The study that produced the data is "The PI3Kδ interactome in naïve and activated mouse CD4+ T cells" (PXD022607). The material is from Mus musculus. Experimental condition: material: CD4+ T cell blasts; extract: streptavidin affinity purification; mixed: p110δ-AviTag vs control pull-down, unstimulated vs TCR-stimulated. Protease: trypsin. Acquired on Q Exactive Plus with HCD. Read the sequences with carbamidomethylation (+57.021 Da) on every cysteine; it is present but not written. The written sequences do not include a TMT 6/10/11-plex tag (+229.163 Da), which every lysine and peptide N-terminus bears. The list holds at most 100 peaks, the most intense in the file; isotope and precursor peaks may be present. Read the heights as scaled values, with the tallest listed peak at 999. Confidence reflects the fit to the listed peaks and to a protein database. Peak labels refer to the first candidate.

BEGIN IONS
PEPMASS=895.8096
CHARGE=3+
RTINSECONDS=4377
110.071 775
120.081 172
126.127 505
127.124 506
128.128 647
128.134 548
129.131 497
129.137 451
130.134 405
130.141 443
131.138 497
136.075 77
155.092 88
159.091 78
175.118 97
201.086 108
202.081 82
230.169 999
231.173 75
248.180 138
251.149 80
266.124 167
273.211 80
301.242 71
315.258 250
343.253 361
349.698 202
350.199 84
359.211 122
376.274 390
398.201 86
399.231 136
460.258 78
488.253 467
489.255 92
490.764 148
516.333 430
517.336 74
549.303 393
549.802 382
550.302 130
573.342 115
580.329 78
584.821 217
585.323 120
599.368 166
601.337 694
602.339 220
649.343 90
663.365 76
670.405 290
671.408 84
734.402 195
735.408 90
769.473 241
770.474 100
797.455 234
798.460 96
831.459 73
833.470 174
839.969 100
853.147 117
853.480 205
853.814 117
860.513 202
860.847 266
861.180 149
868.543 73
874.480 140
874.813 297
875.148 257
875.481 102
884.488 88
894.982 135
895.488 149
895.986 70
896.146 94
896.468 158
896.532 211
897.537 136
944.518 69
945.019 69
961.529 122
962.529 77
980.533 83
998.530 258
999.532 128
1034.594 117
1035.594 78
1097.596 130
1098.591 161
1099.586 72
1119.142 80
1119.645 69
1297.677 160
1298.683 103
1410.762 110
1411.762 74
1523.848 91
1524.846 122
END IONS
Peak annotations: {"376.274": "y1", "580.329": "y3", "359.211": "b1", "488.253": "b2", "601.337": "b3", "797.455": "b5", "884.488": "b6", "998.530": "b7", "1097.596": "b8", "1297.677": "b10", "1410.762": "b11", "1523.848": "b12", "944.518": "b15^2", "516.333": "y3-64", "663.365": "y4-64", "734.402": "y5-64", "833.470": "y6-64", "961.529": "y7-64", "1098.591": "y8-64", "460.258": "a2", "573.342": "a3", "874.480": "parent-64^3", "398.201": "internal PVSN", "110.071": "H immonium", "230.169": "tag ion", "126.127": "reporter", "127.124": "reporter", "128.128": "reporter", "128.134": "reporter", "129.131": "reporter", "129.137": "reporter", "130.134": "reporter", "130.141": "reporter", "131.138": "reporter", "231.173": "tag ion isotope", "489.255": "b2 isotope", "517.336": "y3-64 isotope", "602.339": "b3 isotope", "735.408": "y5-64 isotope", "798.460": "b5 isotope", "874.813": "parent-64^3 isotope", "875.148": "parent-64^3 2nd isotope", "875.481": "parent-64^3 3rd isotope", "945.019": "b15^2 isotope", "962.529": "y7-64 isotope", "999.532": "b7 isotope", "1099.586": "y8-64 isotope", "1298.683": "b10 isotope", "1411.762": "b11 isotope", "1524.846": "b12 isotope"}
Candidate sequences: {"EEIPVSNVAELLHQVAM(ox)GM(ox)K": "confident"}
Calculated mass: 2684.4283 Da
Protein match: Tyrosine-protein kinase ZAP-70 (Zap70, P43404)
Protein's organism: Mus musculus
Measured neutral mass: 2684.407 Da
Residues the ladder does not order: P4-V5, A9-E10, H13-V15, A16-M17, G18-M19